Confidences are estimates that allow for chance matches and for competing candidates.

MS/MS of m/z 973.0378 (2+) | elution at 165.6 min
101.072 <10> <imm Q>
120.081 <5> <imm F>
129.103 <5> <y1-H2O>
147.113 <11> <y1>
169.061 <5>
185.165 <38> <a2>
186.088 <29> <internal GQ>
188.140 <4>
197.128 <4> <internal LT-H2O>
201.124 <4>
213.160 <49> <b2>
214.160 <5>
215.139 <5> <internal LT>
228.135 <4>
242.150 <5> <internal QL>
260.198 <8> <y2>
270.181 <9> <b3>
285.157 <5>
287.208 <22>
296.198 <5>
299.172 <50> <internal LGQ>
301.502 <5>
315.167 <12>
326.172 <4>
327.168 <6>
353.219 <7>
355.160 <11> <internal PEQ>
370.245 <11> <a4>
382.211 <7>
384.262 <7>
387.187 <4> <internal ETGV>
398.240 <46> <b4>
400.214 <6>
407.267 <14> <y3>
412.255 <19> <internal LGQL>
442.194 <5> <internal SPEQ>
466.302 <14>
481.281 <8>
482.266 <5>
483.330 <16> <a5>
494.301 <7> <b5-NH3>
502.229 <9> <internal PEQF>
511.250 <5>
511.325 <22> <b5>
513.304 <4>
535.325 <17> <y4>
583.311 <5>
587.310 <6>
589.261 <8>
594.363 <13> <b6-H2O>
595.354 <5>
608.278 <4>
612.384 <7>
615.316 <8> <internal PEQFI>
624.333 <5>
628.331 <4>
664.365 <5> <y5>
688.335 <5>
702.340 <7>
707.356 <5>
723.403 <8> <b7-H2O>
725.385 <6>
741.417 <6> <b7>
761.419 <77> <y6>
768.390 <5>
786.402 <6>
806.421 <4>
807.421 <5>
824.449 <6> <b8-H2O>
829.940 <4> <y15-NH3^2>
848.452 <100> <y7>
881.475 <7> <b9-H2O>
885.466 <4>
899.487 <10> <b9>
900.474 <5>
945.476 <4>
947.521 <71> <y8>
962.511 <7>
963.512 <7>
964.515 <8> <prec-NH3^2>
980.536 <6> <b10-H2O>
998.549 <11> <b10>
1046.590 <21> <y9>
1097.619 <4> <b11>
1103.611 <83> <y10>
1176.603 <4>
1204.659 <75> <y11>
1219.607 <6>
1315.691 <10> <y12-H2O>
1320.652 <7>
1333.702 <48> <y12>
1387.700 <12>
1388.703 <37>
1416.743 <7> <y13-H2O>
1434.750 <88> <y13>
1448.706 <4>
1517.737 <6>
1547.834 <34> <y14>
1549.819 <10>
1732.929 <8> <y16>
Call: VLGQLTETGVVSPEQFIK - 99%
Formula: C88H145N21O28 | Calculated mass: 1944.0568 Da | Cleavages seen: 16 of 17 | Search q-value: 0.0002 | Source protein: Glucosamine 6-phosphate N-acetyltransferase (GNPNAT1, A0A8V0ZBU4)

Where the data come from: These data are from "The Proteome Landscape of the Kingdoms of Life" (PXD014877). Recorded for this sample: organism: Gallus gallus; fraction: high-pH fraction 7. Digest: trypsin. Mass spectrometer Q Exactive, fragmentation HCD.